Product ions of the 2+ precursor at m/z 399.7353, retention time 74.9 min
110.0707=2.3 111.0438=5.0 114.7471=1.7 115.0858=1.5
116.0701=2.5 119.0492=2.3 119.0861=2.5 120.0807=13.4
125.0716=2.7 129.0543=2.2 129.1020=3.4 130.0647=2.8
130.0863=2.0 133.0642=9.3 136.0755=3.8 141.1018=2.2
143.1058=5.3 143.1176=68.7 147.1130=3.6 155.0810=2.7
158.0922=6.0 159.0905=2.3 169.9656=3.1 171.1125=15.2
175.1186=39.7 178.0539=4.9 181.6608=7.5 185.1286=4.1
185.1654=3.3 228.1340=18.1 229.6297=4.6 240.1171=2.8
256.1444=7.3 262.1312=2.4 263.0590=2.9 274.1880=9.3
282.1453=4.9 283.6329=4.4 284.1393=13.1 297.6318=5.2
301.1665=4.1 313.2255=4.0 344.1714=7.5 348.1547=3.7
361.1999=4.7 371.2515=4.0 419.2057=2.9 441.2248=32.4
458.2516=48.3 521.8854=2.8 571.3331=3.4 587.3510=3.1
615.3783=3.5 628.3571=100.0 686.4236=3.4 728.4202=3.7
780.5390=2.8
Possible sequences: {"AVGLPWR": "high"}
Theoretical neutral mass: 797.4548 Da | Intensity explained: 69% | Backbone bonds with an ion: 5 of 6 | Source protein: Conserved protein (Rv0390, P95198) | Species: Mycobacterium tuberculosis | Observed mass: 797.456 Da | Order not fixed by the main ion series: A1-V2
Peak annotations: 143.1176: a2; 158.0922: y1-NH3; 159.0905: W immonium; 171.1125: b2; 175.1186: y1; 228.1340: b3; 256.1444: int(PW-CO); 284.1393: int(PW); 344.1714: y2-NH3; 361.1999: y2; 441.2248: y3-NH3; 458.2516: y3; 571.3331: y4; 628.3571: y5

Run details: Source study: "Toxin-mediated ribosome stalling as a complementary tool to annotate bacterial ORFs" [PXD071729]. Taxon: Mycobacterium tuberculosis H37Rv. The digesting enzyme was trypsin. The peptides were measured on Orbitrap Eclipse.